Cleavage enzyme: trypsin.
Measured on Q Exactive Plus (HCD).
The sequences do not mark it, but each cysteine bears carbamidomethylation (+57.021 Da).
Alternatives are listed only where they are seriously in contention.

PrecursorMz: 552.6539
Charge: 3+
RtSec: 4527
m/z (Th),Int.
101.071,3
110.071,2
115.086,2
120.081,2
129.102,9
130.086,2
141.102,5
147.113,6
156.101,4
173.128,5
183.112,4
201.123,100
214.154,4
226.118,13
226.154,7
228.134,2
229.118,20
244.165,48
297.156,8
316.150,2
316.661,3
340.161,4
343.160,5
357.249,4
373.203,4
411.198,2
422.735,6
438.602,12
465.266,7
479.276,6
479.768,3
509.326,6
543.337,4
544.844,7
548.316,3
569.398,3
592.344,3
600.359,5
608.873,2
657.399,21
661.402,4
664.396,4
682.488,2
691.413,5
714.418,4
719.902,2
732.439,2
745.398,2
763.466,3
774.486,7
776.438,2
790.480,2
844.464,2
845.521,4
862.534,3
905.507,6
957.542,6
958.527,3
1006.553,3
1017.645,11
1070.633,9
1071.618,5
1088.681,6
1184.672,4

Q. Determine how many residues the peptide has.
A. Length: 15 residues.

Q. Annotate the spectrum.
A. 147.113: y1 +K; 244.165: y2 +P; 357.249: y3 +I; 569.398: y5 +VI; 682.488: y6 +I; 1017.645: y9 +PTH; 509.326: y9 2+; 1088.681: y10 +A; 544.844: y10 2+; 608.873: y11 2+ +Q; 657.399: y12 2+ +P; 438.602: y12 3+; 714.418: y13 2+ +N; 229.118: b2 +DI; 343.160: b3 +N; 129.102: y1-H2O; 130.086: y1-NH3; 226.154: y2-H2O; 600.359: y11-NH3 2+; 201.123: a2; 226.118: internal PQ; 228.134: internal IN; 297.156: internal PQA; 340.161: internal NPQ; 411.198: internal NPQA; 548.316: internal PTHIV; 661.402: internal PTHIVI; 101.071: immonium Q; 110.071: immonium H

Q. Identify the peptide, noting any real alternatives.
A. DINPQAPTHIVIIPK [99%]
Probable co-eluting peptide: VTDVVLNAFK, charge 2, m/z 553.32; its peaks: 316.150: b3; 592.344: y5; 691.413: y6; 790.480: y7; 905.507: y8; 1006.553: y9